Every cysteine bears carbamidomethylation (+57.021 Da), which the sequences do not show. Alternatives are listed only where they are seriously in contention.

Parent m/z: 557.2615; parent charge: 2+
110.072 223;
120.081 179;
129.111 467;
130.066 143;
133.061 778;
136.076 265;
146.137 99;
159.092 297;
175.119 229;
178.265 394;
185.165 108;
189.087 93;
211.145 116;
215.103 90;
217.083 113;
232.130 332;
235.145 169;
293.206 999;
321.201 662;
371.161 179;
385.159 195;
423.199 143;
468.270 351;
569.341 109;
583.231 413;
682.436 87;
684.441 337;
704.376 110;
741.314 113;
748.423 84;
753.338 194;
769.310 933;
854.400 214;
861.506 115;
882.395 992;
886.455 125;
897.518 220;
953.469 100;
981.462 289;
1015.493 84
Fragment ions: b7 (882.40) | b6 (769.31) | y1 (133.06) | b5 (583.23) | y2 (232.13) | imm. W (159.09) | b8 (981.46) | imm. H (110.07) | a7 (854.40) | b6²⁺ (385.16) | b4 (423.20) | a6 (741.31) | a8 (953.47) | y2-NH3 (215.10)
Sequences that fit:
1. HGVECWLVN - confident
Precursor mass error: +1.0 ppm
Cleavages seen: 5 of 8
From protein: Phosphoenolpyruvate carboxykinase (ATP) (pckA, Q2KE66)
Location: 420-428
Stretches of unproven order: H1-E4

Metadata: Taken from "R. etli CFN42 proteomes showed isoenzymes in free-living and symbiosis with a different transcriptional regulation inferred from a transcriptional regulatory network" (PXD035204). The sample originates from Rhizobium etli CFN 42. Conditions of this sample: strain: CFN42; material: free-living cells; setting: free-living culture; time: 6 h growth; medium: minimal medium with ammonium chloride and succinate. Enzyme: trypsin. Which instrument and fragmentation? LTQ and HCD.